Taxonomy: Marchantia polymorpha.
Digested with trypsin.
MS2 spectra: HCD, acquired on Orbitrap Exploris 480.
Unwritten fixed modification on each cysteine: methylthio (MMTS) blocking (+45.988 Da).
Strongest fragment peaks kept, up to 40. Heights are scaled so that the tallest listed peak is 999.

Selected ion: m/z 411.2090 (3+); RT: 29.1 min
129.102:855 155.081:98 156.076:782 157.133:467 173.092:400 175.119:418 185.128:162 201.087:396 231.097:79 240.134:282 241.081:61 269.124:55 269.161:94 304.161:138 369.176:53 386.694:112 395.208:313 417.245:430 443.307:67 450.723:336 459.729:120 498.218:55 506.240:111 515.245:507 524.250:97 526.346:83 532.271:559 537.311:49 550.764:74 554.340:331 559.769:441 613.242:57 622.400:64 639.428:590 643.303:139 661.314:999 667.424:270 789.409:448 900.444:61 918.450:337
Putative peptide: LAEEKEDLER
Chance of being right: 0.99
PTMs: none | Chemical formula: C51H86N14O21 | Calculated monoisotopic mass: 1230.6092 Da | Precursor error: -3.3 ppm | Backbone bonds with an ion: 9 of 9 | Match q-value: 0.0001 | Species: Marchantia polymorpha | Precursor neutral mass: 1230.605 Da
Marked peaks:
a2: 157.133
internal AE-CO: 173.092
y1: 175.119
b2: 185.128
internal AE: 201.087
y2: 304.161
y6-NH3 2+: 386.694
y6 2+: 395.208
y3: 417.245
y7-H2O 2+: 450.723
y7 2+: 459.729
y4-NH3: 515.245
y8 2+: 524.250
y4: 532.271
y9-H2O 2+: 550.764
y9 2+: 559.769
y5-H2O: 643.303
y5: 661.314
y6: 789.409
y7-H2O: 900.444
y7: 918.450